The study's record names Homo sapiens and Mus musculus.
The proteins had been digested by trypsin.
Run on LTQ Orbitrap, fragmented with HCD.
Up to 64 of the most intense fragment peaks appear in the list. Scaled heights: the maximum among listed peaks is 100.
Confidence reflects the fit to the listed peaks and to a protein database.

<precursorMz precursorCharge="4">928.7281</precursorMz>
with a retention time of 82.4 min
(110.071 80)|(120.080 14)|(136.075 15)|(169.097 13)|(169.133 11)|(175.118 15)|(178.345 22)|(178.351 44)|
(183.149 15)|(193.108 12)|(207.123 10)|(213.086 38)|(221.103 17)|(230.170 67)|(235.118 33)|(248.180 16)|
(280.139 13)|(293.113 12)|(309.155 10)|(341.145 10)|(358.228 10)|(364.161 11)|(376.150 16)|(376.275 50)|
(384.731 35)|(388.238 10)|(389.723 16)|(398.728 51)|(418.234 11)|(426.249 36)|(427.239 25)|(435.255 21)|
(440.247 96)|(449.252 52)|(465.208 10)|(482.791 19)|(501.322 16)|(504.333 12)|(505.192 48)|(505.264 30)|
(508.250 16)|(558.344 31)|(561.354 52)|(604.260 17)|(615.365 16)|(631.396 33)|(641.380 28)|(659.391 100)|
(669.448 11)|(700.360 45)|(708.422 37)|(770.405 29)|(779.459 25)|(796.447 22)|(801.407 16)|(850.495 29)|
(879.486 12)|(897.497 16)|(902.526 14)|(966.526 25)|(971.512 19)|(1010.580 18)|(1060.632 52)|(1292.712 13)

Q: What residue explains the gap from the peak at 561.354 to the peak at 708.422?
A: The interval measures 147.068 and matches phenylalanine (F), residue mass 147.068.

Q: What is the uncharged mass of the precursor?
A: From (m/z − 1.00728) × 4 we get 3710.883 Da.

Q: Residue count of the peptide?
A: Residue count: 30.

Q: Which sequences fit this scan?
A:
1. [TMT6plex]-TGLGTHTIPDYEVLSNEPHETMPIAAFGQK[TMT6plex] - firm

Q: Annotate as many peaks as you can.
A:
- b5, 659.39
- b7-H2O++, 440.25
- immonium H, 110.07
- tag ion, 230.17
- y8, 1060.63
- b7++, 449.25
- y3, 561.35
- b6++, 398.73
- y1, 376.28
- internal-PDYE, 505.19
- y17+++, 700.36
- internal-PD, 213.09
- y4, 708.42
- a5, 631.40
- internal-PH, 235.12
- b4, 558.34
- y6, 850.50
- b5-H2O, 641.38
- y5, 779.46
- b6, 796.45
- b8, 1010.58
- internal-PDYEV, 604.26
- b7, 897.50
- internal-PDY, 376.15
- b3, 501.32
- b6-H2O++, 389.72
- immonium Y, 136.08
- immonium F, 120.08
- y10, 1292.71
- y2, 504.33
- b7-H2O, 879.49
- internal-YE, 293.11
- internal-EPH, 364.16
- internal-NEP, 341.15
- b2, 388.24
- internal-PHET, 465.21
- internal-PH-CO, 207.12
Apparently also in the isolation window: [TMT6plex]-GAM[Oxidation]PPAPVPAGTPAPPGPATMM[Oxidation]PDGTLGLTPPTTER (4+, m/z 928.97): y1 175.12, b2 358.23, b3 505.26, b6 770.41, y7 801.41, b8 966.53, y9 971.51